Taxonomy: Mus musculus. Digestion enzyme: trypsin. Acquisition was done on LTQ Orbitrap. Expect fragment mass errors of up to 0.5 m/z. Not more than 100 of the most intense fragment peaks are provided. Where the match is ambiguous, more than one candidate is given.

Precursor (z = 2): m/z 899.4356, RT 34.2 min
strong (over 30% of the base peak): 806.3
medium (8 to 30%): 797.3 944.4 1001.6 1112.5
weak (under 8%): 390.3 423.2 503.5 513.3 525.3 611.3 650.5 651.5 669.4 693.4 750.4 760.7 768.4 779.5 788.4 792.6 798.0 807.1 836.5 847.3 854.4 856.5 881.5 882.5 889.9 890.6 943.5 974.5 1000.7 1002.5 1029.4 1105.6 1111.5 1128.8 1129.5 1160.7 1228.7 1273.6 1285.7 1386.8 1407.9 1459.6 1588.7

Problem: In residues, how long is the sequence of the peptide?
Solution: 20 amino acid residues.

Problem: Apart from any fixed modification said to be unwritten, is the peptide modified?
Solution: Yes. Reportable: a heavy SILAC label on K20.

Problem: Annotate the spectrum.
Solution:
- 525.3: y5
- 693.4: y7
- 750.4: y8
- 944.4: y10
- 1001.6: y11
- 1129.5: y12
- 1285.7: y14
- 806.3: y18^2
- 669.4: b8
- 797.3: b9
- 854.4: b10
- 1273.6: b15
- 1459.6: b17
- 1588.7: b18
- 1111.5: y12-H2O
- 1112.5: y12-NH3
- 651.5: b8-H2O
- 779.5: b9-H2O
- 836.5: b10-H2O
- 890.6: p-H2O^2
- 1002.5: y11 isotope

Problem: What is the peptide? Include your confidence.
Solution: GEPGATGVQGPPGPAGEEGK[Label:13C(6)]
Posterior probability: 99%